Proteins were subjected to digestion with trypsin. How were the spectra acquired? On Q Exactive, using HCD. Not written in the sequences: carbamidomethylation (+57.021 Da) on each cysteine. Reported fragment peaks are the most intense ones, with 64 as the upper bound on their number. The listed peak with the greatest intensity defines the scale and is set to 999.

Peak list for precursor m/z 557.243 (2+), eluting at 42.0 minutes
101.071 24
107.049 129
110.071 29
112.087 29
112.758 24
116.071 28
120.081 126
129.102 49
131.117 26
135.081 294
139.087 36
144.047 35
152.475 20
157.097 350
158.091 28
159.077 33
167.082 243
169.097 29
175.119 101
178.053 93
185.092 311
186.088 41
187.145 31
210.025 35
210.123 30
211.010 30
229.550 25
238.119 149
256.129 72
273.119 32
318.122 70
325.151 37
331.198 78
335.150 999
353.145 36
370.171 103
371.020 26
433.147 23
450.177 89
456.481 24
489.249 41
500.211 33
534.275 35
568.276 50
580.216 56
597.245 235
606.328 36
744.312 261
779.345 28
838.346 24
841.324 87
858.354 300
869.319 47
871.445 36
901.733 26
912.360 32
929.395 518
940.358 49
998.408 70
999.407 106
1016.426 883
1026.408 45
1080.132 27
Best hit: PSANFFDCR 99%
Matched intensity: 77%; Precursor neutral mass: 1112.471 Da; Specificity: one end was not made by the enzyme; Order taken from the database: none
Peak labels:
335.150,y2
1016.426,y8
929.395,y7
157.097,a2
185.092,b2
858.354,y6
744.312,y5
167.082,b2-H2O
597.245,y4
238.119,b3-H2O
120.081,imm. F
999.407,y8-NH3
370.171,b4
175.119,y1
450.177,y3
841.324,y6-NH3
256.129,b3
998.408,y8-H2O
318.122,y2-NH3
580.216,y4-NH3
186.088,int AN
353.145,b4-NH3
500.211,b5-NH3
159.077,int SA
273.119,int SAN
912.360,y7-NH3
112.087,imm. R-NH3
158.091,y1-NH3
433.147,y3-NH3